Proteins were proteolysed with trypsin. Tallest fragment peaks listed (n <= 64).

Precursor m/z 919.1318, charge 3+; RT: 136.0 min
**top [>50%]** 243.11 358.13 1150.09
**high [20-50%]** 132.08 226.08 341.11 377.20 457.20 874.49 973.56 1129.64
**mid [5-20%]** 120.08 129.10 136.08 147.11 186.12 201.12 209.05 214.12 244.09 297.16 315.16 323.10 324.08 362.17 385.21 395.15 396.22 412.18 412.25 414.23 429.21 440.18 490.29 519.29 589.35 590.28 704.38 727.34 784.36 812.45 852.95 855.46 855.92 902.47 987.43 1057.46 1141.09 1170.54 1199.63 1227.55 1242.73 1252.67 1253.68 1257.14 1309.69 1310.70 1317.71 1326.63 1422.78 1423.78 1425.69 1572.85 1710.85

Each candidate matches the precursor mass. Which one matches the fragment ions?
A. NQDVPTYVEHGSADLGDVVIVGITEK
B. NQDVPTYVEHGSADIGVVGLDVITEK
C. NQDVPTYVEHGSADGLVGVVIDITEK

B = NQDVPTYVEHGSADIGVVGLDVITEK.

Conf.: confident
Fragment matches:
mz,ion
358.13,b3
1150.09,y22^2+
243.11,b2
874.49,y8
226.08,b2-NH3
973.56,y9
377.20,y3
341.11,b3-NH3
1129.64,y11
457.20,b4
589.35,y5
129.10,y1-H2O
147.11,y1
429.21,a4
490.29,y4
136.08,imm. Y
1257.14,y24^2+
1572.85,y16
385.21,internal DIGV
727.34,internal PTYVEH
1141.09,y22-H2O^2+
704.38,y6
1242.73,y12
244.09,internal QD
440.18,b4-NH3
362.17,internal PTY
590.28,internal PTYVE
1199.63,y23^2+
855.46,y17^2+